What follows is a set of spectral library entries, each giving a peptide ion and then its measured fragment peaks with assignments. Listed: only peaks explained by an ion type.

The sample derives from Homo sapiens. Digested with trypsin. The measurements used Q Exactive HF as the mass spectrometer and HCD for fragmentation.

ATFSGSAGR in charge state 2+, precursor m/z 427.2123
74.061 10 imm. T
112.087 5 imm. R-NH3
120.081 100 imm. F
145.097 14 a2
155.082 5 b2-H2O
173.092 13 b2
175.119 11 y1
447.232 15 y5
534.264 24 y6
681.333 14 y7
Reliability: confident

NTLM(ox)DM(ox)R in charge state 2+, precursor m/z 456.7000
74.061 18 imm. T
86.097 100 imm. L/I
87.056 27 a1
88.040 42 imm. D
175.119 35 y1
188.103 39 a2
198.088 14 b2-H2O
216.098 30 b2
258.157 18 y2-CH4SO
322.154 29 y2
447.690 17 p-H2O²⁺
520.219 29 y4-CH4SO
584.216 32 y4
633.302 29 y5-CH4SO
697.301 18 y5
Reliability: confident